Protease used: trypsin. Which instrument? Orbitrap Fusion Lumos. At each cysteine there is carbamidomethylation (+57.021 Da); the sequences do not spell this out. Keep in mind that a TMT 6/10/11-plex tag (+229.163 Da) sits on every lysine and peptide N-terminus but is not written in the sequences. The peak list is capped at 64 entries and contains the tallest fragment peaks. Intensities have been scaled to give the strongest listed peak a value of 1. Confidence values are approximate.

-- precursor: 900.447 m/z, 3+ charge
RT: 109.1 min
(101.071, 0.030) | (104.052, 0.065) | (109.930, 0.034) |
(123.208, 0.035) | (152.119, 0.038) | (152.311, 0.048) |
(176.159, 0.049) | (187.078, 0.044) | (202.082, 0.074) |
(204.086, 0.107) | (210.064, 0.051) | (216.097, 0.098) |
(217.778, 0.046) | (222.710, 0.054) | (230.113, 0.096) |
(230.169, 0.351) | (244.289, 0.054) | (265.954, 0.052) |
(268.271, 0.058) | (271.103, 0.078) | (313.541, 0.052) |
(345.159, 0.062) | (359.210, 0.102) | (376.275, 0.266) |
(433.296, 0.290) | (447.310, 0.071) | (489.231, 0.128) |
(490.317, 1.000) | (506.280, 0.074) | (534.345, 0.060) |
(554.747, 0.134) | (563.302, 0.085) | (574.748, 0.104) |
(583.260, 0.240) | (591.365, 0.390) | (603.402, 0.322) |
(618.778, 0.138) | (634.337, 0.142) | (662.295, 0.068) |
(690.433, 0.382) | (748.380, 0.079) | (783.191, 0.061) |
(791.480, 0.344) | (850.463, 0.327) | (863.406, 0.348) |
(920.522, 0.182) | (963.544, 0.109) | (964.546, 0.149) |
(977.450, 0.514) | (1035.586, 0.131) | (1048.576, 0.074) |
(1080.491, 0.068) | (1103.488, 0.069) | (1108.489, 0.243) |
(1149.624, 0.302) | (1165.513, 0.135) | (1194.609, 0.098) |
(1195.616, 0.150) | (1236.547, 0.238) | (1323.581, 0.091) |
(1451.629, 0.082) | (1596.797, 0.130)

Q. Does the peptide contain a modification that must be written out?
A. No, there is none to report.

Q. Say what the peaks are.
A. 376.275: y1 | 433.296: y2 | 490.317: y3 | 603.402: y4 | 690.433: y5 | 791.480: y6 | 920.522: y7 | 1048.576: y8 | 1149.624: y9 | 359.210: b1 | 506.280: b2 | 563.302: b3 | 634.337: b4 | 748.380: b5 | 863.406: b6 | 977.450: b7 | 1108.489: b8 | 1165.513: b9 | 1236.547: b10 | 1323.581: b11 | 1451.629: b12 | 1080.491: a8 | 216.097: SQ internal | 230.113: TQ internal | 101.071: immonium Q | 104.052: immonium M | 230.169: intact tag

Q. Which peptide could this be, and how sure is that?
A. EFGANDNMGASQVTQETSLGGK
ID confidence: firm

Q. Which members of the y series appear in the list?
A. y1, y2, y3, y4, y5, y6, y7, y8 and y9.